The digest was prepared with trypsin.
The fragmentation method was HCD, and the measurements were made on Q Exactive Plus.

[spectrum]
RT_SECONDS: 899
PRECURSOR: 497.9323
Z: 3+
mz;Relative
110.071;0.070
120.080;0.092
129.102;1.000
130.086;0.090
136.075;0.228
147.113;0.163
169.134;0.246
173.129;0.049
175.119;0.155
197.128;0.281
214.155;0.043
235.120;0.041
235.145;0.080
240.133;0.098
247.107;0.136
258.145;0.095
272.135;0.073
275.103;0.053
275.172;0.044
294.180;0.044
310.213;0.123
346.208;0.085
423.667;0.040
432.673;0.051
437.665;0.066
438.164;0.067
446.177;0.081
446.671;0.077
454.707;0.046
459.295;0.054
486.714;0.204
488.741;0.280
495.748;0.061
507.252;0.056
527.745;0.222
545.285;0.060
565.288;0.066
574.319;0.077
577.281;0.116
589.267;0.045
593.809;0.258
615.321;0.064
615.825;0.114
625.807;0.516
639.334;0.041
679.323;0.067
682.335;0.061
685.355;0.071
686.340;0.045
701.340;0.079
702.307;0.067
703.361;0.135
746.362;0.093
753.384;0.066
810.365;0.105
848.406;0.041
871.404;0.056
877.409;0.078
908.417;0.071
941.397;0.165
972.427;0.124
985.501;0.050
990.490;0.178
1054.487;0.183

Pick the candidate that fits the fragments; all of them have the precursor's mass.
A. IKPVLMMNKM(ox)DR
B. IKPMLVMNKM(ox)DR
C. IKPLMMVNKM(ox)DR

Chosen: A (IKPVLMMNKM(ox)DR).

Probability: 0.98
Fragment matches: 175.119: y1, 679.323: y5, 810.365: y6, 941.397: y7, 1054.487: y8, 527.745: y8^2+, 577.281: y9^2+, 625.807: y10^2+, 272.135: y2-H2O, 615.321: y5-CH4SO, 746.362: y6-CH4SO, 877.409: y7-CH4SO, 990.490: y8-CH4SO, 495.748: y8-CH4SO^2+, 545.285: y9-CH4SO^2+, 593.809: y10-CH4SO^2+, 310.213: int(PVL), 686.340: int(PVLMMN)